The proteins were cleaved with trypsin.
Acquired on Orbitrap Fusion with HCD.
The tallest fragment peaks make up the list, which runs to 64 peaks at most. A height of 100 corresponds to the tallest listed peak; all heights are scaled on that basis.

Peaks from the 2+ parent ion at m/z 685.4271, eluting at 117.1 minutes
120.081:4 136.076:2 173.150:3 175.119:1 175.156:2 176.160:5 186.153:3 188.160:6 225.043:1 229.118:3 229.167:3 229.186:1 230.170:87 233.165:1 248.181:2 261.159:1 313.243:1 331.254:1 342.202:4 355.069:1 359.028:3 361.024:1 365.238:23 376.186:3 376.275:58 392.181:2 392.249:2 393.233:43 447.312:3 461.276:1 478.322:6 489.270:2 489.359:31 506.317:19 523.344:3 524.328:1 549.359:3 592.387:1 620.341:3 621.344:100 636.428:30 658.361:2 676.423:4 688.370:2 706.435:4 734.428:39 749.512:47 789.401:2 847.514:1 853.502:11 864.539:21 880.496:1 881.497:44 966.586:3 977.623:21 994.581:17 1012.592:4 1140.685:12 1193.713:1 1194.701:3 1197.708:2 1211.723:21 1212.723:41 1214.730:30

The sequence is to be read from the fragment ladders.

Precursor m/z 685.4271 at 2+ works out to 1368.840 Da neutral mass.

Start at 19.018 (water plus a proton) and follow the y series from the C-terminus:
y1 376.275: +357.257 = K(+229.16)
y2 489.359: +113.084 = L/I
y3 636.428: +147.069 = F
y4 749.512: +113.084 = L/I
y5 864.539: +115.027 = D
y6 977.623: +113.084 = L/I
End of the y ladder to MH+: 392.22 = Y with the terminal +229.16

b ions read from the N-terminal end; the starting point is a proton (1.007):
b1 393.233: +392.226 = Y with the terminal +229.16
b2 506.317: +113.084 = L/I
b3 621.344: +115.027 = D
b4 734.428: +113.084 = L/I
b5 881.497: +147.069 = F
b6 994.581: +113.084 = L/I
Whole peptide (MH+, less water) minus the last b ion: 357.26 = K(+229.16)

The peptide matched here is (tmt)-YLDLFIK(tmt); its mass is calculated as 1368.842 Da. Telling L from I takes more than these masses.

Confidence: 99%
Peak annotations: 120.081 immonium F | 136.076 immonium Y | 229.118 internal LD | 230.170 cleaved tag | 233.165 internal LF-CO | 261.159 internal LF | 342.202 internal LDL | 365.238 a(1) | 376.186 internal DLF | 376.275 y(1) | 393.233 b(1) | 478.322 a(2) | 489.270 internal LDLF | 489.359 y(2) | 506.317 b(2) | 621.344 b(3) | 636.428 y(3) | 676.423 parent-H2O++ | 706.435 a(4) | 734.428 b(4) | 749.512 y(4) | 847.514 y(5)-NH3 | 853.502 a(5) | 864.539 y(5) | 881.497 b(5) | 966.586 a(6) | 977.623 y(6) | 994.581 b(6)